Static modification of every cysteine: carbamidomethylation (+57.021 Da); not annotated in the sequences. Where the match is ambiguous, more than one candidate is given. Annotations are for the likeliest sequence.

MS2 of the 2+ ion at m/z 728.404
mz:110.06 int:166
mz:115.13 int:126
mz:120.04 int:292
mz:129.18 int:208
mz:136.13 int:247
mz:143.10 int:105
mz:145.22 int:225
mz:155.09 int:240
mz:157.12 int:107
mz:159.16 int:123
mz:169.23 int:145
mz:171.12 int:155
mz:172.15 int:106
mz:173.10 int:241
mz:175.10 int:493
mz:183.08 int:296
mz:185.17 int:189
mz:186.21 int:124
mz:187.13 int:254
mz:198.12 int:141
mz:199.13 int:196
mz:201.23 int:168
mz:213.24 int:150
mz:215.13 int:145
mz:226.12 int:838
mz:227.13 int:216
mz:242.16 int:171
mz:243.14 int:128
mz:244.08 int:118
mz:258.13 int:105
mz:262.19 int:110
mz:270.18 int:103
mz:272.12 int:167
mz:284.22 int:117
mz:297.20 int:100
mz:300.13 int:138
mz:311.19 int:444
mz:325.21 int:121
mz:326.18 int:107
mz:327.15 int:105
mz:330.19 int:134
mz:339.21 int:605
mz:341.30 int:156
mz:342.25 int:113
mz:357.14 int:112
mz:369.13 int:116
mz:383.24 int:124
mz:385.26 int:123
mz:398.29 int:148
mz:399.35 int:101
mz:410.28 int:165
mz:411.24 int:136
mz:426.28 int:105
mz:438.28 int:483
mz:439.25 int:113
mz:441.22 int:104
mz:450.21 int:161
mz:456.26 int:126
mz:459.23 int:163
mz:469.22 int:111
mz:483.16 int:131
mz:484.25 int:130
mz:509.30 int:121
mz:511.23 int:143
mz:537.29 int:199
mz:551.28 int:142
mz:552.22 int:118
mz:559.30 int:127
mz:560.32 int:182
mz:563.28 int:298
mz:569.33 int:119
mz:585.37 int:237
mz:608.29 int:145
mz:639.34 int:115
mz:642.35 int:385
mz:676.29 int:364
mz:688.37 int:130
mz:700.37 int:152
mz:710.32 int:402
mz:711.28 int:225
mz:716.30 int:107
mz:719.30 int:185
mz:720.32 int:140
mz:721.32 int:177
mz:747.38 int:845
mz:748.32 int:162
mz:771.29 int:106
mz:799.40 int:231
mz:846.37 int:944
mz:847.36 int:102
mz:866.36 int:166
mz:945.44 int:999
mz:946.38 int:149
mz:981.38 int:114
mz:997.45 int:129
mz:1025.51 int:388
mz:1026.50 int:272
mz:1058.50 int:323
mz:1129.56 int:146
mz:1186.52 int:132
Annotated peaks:
175.10  y1
450.21  y3
563.28  y4
676.29  y5
747.38  y6
846.37  y7
945.44  y8
1058.50  y9
1129.56  y10
1186.52  y11
642.35  y12++
173.10  b2
270.18  b3
327.15  b4
398.29  b5
511.23  b6
157.12  y1-H2O
272.12  y2-H2O
155.09  b2-H2O
242.16  a3
719.30  precursor-H2O++
748.32  y6 iso1
847.36  y7 iso1
946.38  y8 iso1
Candidates, best first:
1. ATPGAIVVAIICDR, probability 99%
Monoisotopic mass: 1454.7915 Da; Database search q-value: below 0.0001; Observed mass: 1454.793 Da; Order not fixed by the main ion series: A1-T2, C12-D13

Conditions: Species: Salmonella phage SPN3US. Conditions of this sample: material: cells; medium: M9CA medium with glucose. Protein digestion was performed with trypsin. MS/MS acquired on Orbitrap Fusion Lumos. Fragment masses are of low resolution, good to about 0.5 m/z.